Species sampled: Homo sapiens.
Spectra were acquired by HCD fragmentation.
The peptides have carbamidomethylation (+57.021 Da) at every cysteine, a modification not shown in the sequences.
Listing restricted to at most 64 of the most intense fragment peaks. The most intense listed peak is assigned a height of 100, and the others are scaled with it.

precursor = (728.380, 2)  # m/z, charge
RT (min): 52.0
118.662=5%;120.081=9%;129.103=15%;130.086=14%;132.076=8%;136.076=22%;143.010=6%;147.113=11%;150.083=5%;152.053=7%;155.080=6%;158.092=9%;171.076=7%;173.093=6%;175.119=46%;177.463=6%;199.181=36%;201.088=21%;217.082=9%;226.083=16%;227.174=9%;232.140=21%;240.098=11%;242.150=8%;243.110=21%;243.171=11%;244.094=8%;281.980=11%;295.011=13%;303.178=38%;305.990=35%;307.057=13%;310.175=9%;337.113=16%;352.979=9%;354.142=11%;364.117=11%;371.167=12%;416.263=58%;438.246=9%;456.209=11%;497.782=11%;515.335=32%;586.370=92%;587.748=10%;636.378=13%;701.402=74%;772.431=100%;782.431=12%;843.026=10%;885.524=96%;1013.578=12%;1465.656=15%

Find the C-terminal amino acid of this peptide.
Arginine, R.

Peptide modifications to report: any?
No reportable modification.

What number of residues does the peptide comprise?
14 amino acid residues.

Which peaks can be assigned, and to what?
158.092 y_1-NH3, 173.093 a_2, 175.119 y_1, 201.088 b_2, 226.083 int. EN-H2O, 232.140 y_2, 242.150 int. QL, 243.110 int. NQ, 244.094 int. EN, 303.178 y_3, 371.167 int. NQQ, 416.263 y_4, 515.335 y_5, 586.370 y_6, 701.402 y_7, 772.431 y_8, 885.524 y_9, 1013.578 y_10

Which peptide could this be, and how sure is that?
AENQQLADAVLAGR [0.99]